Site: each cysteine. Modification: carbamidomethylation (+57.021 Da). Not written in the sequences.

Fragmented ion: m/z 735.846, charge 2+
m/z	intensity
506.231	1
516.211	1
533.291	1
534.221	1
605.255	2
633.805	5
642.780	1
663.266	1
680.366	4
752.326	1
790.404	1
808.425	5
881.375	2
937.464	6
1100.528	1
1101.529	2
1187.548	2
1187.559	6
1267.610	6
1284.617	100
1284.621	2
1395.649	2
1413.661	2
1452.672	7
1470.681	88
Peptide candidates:
* GEPSYEQFEKEK | high, 99%
PTMs: none
Share of listed intensity explained: 91%
Bonds covered: 8 of 11
Annotated peaks:
m/z 533.291: y4
m/z 680.366: y5
m/z 808.425: y6
m/z 937.464: y7
m/z 1100.528: y8
m/z 1187.559: y9
m/z 1284.617: y10
m/z 1413.661: y11
m/z 534.221: b5
m/z 663.266: b6
m/z 790.404: y6-H2O
m/z 633.805: y10-H2O^2
m/z 1395.649: y11-H2O
m/z 516.211: b5-H2O
m/z 1470.681: precursor
m/z 605.255: PSYEQ internal
m/z 752.326: PSYEQF internal

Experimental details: Cleavage enzyme: trypsin. Run on timsTOF Pro.